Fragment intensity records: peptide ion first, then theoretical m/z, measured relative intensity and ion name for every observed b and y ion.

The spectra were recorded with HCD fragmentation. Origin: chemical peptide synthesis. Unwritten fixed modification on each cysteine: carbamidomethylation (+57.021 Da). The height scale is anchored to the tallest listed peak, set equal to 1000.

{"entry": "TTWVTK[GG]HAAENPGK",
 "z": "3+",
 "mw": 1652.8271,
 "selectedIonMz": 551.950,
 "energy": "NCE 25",
 "mz": [147.113,203.103,301.187,389.182,412.206,415.230,488.250,520.270,533.275,544.273,555.788,583.799,615.310,633.333,686.347,726.373,754.368,776.897,823.406,1166.591],
 "ab": [40,200,40,20,20,20,20,20,70,10,10,230,30,370,40,1000,20,60,30,20],
 "label": ["y1","b2","y3","b3","y8++","y4","b4","b8++","y9++","y5","b9++","y10++","y6","y11++","y7","y12++","b13++","y13++","y8","y10"]}

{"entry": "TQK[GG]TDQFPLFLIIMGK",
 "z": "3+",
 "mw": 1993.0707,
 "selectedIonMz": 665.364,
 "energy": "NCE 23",
 "mz": [204.134,230.114,335.175,408.696,411.251,448.259,472.251,482.230,516.320,530.757,561.343,573.299,587.299,589.854,653.883,660.833,674.427,688.326,717.375,761.921,773.917,816.385,821.495,830.459,882.990,934.579,963.453,1031.632,1178.701],
 "ab": [60,150,50,80,20,70,30,410,1000,110,120,60,220,150,30,100,140,30,80,40,50,170,330,30,170,170,510,890,30],
 "label": ["y2","b2","y3","b6++","y7++","y4","b3","b7++","y9++","b8++","y5","b4","b9++","y10++","y11++","b10++","y6","b5","b11++","y13++","b12++","b6","y7","b13++","y14++","y8","b7","y9","y10"]}

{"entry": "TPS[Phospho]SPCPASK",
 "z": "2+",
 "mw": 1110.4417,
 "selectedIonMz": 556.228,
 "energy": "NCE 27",
 "mz": [147.113,199.108,234.145,330.163,366.106,402.235,453.138,505.704,659.318,710.221,746.350,878.311,913.349],
 "ab": [130,420,150,60,50,350,90,1000,430,160,200,60,220],
 "label": ["y1","b2","y2","y6++","b3","y4","b4","y9++","y6","b6","y7","b8","y8"]}

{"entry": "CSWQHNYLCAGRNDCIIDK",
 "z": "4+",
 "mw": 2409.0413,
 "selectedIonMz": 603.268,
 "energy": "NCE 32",
 "mz": [147.113,248.070,262.140,350.137,375.224,407.158,488.690,545.769,562.208,581.288,616.954,648.339,659.640,661.303,699.267,717.845,721.667,750.677,799.377,813.310,856.398,881.862,924.928,976.373],
 "ab": [490,170,460,50,210,180,110,120,40,330,160,60,60,1000,50,380,190,320,240,130,290,50,190,90],
 "label": ["y1","b2","y2","b5++","y3","b6++","b7++","y9++","b4","y10++","y15+++","y5","y16+++","y11++","b5","y12++","y17+++","y18+++","y13++","b6","y14++","b14++","y15++","b7"]}

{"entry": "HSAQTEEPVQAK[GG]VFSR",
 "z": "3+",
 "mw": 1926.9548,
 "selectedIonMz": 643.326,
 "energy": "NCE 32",
 "mz": [175.119,225.098,262.151,263.124,296.135,327.646,375.716,392.167,409.219,411.235,424.194,440.693,475.264,508.288,524.799,525.242,573.325,589.775,654.284,750.426,783.327,821.463,880.380,949.521,979.448,1048.590,1107.506,1145.643,1178.544,1274.685],
 "ab": [50,110,90,10,50,40,30,80,210,40,130,50,20,280,10,100,180,10,280,280,1000,610,30,780,180,130,40,250,40,30],
 "label": ["y1","b2","y2","b5++","b3","b6++","y5++","b7++","y3","y6++","b4","b8++","y7++","y4","y8++","b5","y9++","b11++","b6","y5","b7","y6","b8","y7","b9","y8","b10","y9","b11","y10"]}